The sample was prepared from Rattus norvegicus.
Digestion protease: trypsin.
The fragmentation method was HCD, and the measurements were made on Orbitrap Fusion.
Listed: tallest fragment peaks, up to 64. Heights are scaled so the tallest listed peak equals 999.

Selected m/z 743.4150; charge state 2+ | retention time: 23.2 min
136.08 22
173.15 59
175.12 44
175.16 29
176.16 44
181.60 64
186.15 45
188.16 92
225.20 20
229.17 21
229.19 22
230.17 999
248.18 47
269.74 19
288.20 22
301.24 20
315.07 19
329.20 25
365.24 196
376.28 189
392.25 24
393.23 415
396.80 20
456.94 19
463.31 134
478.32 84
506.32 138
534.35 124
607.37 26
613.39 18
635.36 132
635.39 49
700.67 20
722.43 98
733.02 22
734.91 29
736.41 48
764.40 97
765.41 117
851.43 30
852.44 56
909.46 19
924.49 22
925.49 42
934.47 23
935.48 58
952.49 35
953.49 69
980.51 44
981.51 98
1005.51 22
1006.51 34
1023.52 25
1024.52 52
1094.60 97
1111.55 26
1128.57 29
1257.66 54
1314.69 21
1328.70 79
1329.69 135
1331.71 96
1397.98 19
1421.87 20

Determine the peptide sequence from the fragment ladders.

Precursor record: m/z 743.4150 | charge 2+ | neutral mass 1484.815 Da.

Starting from water plus a proton (19.018), the y series reads from the C-terminus:
y1 376.28: +357.26 = K(+229.16)
y2 463.31: +87.03 = S
y3 534.35: +71.04 = A
y4 635.39: +101.04 = T
y5 722.43: +87.04 = S
y7 980.51: +258.08 = perhaps E + E
MH+ minus the last y ion: 505.31 = a gap that could be L/I + Y, after taking off the terminal +229.16

b ladder as read from the N-terminus, with a proton (1.007) as the base:
b1 393.23: +392.22 = Y with the terminal +229.16
b2 506.32: +113.09 = L/I
b3 635.36: +129.04 = E
b4 764.40: +129.04 = E
b5 851.43: +87.03 = S
b6 952.49: +101.06 = T
b7 1023.52: +71.03 = A
Delta mass, final b ion to full peptide (MH+ minus water): 444.29 = a gap that could be K(+229.16) + S

The peptide assignment is [TMT6plex]-YIEESTASK[TMT6plex], for which the calculated mass is 1484.813 Da. The steps do not tell L from I, so the letters chosen there are not shown by the ladders.

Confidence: 99%
Labelled peaks: [(376.28, "y1"), (463.31, "y2"), (534.35, "y3"), (635.39, "y4"), (722.43, "y5"), (980.51, "y7"), (393.23, "b1"), (506.32, "b2"), (635.36, "b3"), (764.40, "b4"), (851.43, "b5"), (952.49, "b6"), (1023.52, "b7"), (934.47, "b6-H2O"), (1005.51, "b7-H2O"), (365.24, "a1"), (478.32, "a2"), (607.37, "a3"), (736.41, "a4"), (924.49, "a6"), (136.08, "imm. Y"), (230.17, "tag ion")]